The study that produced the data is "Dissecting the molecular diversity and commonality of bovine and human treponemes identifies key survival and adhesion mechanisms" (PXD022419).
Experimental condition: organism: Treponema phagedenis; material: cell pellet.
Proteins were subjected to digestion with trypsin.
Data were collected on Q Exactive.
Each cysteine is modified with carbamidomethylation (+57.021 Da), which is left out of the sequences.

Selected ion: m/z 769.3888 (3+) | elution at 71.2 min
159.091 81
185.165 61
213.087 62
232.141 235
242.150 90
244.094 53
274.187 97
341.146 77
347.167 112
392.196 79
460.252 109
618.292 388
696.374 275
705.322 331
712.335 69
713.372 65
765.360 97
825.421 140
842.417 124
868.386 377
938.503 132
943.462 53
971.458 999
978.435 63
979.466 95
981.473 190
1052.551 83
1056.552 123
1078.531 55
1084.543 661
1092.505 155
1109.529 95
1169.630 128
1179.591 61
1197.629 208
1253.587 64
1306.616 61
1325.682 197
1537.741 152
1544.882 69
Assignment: LRQEWEEIIQLYSPENMK, 0.99
Mods: none; Monoisotopic mass: 2305.1413 Da; Intensity explained: 68%; Cleavages seen: 10 of 17; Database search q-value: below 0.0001
Peak identities: imm. W = 159.091, IQ internal = 242.150, EN internal = 244.094, PEN internal = 341.146, y3 = 392.196, y5 = 618.292, y6 = 705.322, b5 = 713.372, b6 = 842.417, y7 = 868.386, a7 = 943.462, b7 = 971.458, y8 = 981.473, a8 = 1056.552, b8 = 1084.543, y9-NH3 = 1092.505, y9 = 1109.529, a9 = 1169.630, b9 = 1197.629, b10 = 1325.682